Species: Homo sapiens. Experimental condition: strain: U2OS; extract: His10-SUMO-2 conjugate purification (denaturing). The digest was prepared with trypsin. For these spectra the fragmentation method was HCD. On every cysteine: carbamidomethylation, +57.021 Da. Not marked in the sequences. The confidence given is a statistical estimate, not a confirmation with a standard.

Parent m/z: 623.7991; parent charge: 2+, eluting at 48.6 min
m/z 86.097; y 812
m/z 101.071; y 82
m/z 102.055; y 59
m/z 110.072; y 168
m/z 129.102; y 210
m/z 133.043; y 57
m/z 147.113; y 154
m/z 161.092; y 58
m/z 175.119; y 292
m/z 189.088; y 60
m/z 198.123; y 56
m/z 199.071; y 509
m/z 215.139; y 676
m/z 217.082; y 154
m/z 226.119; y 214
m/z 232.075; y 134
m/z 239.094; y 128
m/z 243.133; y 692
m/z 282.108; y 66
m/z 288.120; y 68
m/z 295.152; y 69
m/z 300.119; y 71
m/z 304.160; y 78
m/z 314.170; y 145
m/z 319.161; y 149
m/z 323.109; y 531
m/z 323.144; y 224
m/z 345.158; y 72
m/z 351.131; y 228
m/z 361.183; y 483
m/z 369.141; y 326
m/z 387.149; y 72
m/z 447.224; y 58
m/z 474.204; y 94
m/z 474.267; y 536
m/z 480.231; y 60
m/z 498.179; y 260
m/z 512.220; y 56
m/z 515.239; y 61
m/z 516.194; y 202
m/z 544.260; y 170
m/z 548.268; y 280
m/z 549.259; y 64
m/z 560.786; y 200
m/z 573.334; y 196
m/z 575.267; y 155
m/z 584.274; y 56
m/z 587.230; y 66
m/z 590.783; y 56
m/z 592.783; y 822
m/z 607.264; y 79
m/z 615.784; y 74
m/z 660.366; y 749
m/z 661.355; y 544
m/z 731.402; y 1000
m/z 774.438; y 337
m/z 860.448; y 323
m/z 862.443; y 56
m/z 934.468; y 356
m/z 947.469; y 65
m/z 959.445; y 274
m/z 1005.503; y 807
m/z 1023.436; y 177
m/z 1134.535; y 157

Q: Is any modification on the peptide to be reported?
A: The answer is yes: cyclisation to pyroglutamate on the N-terminus.

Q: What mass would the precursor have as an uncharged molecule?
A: Neutral mass = 2 × (m/z − 1.00728) = 1245.584 Da.

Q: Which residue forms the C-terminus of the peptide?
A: Residue: arginine (R).

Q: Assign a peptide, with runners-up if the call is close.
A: (pyro)-QSTSEASVLGER, confident

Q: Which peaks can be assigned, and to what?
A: y7 (731.40) | immonium L/I (86.10) | y6 (660.37) | y4 (474.27) | b2 (199.07) | y3 (361.18) | b4-H2O (369.14) | y8 (860.45) | y1 (175.12) | b5-H2O (498.18) | b5 (516.19) | y5 (573.33) | immonium Q (101.07) | y2 (304.16) | b4 (387.15) | b3 (300.12) | internal-SEA (288.12) | b3-H2O (282.11) | b6 (587.23) | immonium E (102.06)

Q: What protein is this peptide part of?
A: Zinc finger protein 485 (ZNF485, Q8NCK3), residues 97 to 108.